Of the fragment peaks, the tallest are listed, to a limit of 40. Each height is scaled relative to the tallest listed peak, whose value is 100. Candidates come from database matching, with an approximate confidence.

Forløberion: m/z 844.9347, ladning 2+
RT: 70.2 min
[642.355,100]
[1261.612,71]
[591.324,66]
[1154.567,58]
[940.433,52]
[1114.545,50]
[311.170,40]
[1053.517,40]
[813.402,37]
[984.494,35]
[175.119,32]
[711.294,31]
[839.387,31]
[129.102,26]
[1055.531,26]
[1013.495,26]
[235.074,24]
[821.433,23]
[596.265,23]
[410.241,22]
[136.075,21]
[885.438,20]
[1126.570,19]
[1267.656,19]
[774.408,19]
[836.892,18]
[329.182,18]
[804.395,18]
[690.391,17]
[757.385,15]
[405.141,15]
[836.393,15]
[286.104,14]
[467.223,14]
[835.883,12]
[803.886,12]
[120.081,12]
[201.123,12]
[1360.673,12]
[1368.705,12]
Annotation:
- 642.355: y6
- 1261.612: y11
- 1114.545: y10
- 311.170: b4-H2O
- 175.119: y1
- 1013.495: y9
- 410.241: b5-H2O
- 885.438: y8
- 329.182: b4
- 757.385: y7
- 120.081: imm(F)
- 1360.673: y12
Possible sequences:
* AGVTVFTQQDPAGLER (confidence 99%)
Modified residues: none
Precursor error: +1.1 ppm
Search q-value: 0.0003
Taxon: Vibrio cholerae
Order not shown by the fragments: A1-T4, P11-E15

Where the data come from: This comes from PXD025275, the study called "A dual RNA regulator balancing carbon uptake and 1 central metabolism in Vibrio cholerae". The sample comes from Vibrio cholerae O1 biovar El Tor str. N16961. Digestion was done with trypsin. Note that the data were acquired on Q Exactive Plus with HCD fragmentation.